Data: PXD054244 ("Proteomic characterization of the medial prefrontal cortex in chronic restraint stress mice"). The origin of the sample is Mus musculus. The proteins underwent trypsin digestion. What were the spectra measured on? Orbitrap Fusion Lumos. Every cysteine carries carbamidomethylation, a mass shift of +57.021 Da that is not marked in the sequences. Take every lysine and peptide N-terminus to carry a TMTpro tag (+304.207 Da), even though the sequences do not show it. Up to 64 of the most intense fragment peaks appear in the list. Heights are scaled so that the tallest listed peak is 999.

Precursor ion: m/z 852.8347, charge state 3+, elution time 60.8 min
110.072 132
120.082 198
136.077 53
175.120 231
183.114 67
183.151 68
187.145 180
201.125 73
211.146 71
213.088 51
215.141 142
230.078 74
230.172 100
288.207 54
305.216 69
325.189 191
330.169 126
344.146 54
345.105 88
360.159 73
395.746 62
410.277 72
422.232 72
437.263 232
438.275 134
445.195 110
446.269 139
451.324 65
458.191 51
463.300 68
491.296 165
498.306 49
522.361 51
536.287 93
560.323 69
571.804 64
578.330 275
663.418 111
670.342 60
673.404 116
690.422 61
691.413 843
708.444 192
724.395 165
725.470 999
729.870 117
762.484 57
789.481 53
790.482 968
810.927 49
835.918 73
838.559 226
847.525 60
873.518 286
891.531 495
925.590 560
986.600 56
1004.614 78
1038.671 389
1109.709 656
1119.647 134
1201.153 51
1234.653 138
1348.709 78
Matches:
  WSLVTLDDNVALSIPLNLIR: near certain, 99%
Formula: C111[13C]7H195N27[15N]2O33
Share of listed intensity explained: 79%
Cleavages seen: 15 of 19
Protein match: Transmembrane protein 132B (Tmem132b, F7BAB2)
Protein positions: 276-295
Species: Mus musculus
Assignments: 175.12: y1+, 183.11: int SL-H2O, 183.15: int IP-CO, 187.15: int TL-CO, 201.13: int SL, 211.15: int IP, 215.14: int TL, 230.08: int DN, 288.21: y2+, 305.22: cleaved tag, 325.19: int PLN, 330.17: int TLD, 344.15: int LDD, 345.11: int DDN, 438.28: int IPLN, 445.20: int TLDD, 458.19: int LDDN, 463.30: y8++, 491.30: b1+, 498.31: y4-NH3+, 560.32: b2-H2O+, 578.33: b2+, 663.42: a3+, 673.40: b3-H2O+, 691.41: b3+, 708.44: y6-NH3+, 725.47: y6+, 762.48: a4+, 790.48: b4+, 838.56: y7+, 873.52: b5-H2O+, 891.53: b5+, 925.59: y8+, 986.60: b6-H2O+, 1004.61: b6+, 1038.67: y9+, 1109.71: y10+, 1119.65: b7+, 1348.71: b9+